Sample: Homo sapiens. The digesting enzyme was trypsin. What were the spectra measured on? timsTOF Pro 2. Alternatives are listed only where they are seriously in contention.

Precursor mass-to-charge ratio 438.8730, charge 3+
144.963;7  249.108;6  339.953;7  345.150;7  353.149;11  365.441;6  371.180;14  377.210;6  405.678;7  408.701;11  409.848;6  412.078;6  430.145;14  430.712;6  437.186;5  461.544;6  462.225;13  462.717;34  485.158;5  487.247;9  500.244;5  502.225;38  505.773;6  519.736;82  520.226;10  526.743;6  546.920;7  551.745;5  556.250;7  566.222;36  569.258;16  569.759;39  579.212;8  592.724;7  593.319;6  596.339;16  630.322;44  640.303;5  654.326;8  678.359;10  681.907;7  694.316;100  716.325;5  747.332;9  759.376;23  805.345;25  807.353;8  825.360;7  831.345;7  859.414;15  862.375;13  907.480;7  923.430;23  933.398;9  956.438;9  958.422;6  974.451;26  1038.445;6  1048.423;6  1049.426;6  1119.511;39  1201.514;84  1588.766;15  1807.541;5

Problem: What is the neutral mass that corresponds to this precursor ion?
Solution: By the relation M = (m/z − 1.00728) × 3, M is 1313.597 Da.

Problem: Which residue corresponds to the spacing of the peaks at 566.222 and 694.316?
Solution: Taking the difference yields 128.094, in agreement with lysine (K), residue mass 128.095.

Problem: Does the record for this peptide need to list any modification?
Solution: Yes, oxidation on M8.

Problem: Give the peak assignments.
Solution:
b7-H2O²⁺ 430.712
y3 437.186
y7²⁺ 462.225
y4-CH4SO 502.225
y8²⁺ 519.736
y4 566.222
y5-CH4SO 630.322
y5 694.316
y6-NH3 805.345
y7 923.430
y8-CH4SO 974.451
y8 1038.445
y9 1201.514

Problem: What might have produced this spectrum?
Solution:
1. IYDTQKEM(+15.99)DR 0.99

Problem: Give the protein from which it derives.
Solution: Cocaine esterase (CES2, O00748), residues 356 to 365.

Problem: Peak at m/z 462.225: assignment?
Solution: The annotation at m/z 462.225 is y7²⁺, which stands for the last 7 residues (TQKEMDR), charge 2+.

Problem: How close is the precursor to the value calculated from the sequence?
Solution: Theoretical m/z 438.8713; mass error +3.8 ppm.

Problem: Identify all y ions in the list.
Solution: y3, y4, y5, y7, y8 and y9.